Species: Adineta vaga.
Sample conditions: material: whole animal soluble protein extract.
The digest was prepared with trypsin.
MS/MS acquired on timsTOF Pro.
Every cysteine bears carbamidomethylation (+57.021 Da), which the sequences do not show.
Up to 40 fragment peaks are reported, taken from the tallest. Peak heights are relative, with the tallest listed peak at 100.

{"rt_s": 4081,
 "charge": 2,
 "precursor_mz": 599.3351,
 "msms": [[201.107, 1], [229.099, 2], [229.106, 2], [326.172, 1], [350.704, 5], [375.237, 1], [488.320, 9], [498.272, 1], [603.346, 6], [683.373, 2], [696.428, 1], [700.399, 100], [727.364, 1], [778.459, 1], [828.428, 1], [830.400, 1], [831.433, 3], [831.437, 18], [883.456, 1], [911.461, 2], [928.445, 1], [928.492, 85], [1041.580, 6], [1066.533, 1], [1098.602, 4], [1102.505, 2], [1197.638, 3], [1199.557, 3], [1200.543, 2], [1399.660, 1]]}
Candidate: VGLPMPDLTVR 99%
Modified residues: none
Molecular formula: C53H92N14O15S
Precursor error: -2.6 ppm
Backbone bonds with an ion: 8 of 10
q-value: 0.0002
Annotated peaks:
* 700.399 = y6
* 928.492 = y8
* 831.437 = y7
* 488.320 = y4
* 603.346 = y5
* 1041.580 = y9
* 350.704 = y6(2+)
* 1098.602 = y10
* 683.373 = y6-17
* 229.099 = int PM
* 911.461 = y8-17
* 375.237 = y3
* 201.107 = int PM-28
* 498.272 = b5
* 326.172 = int PDL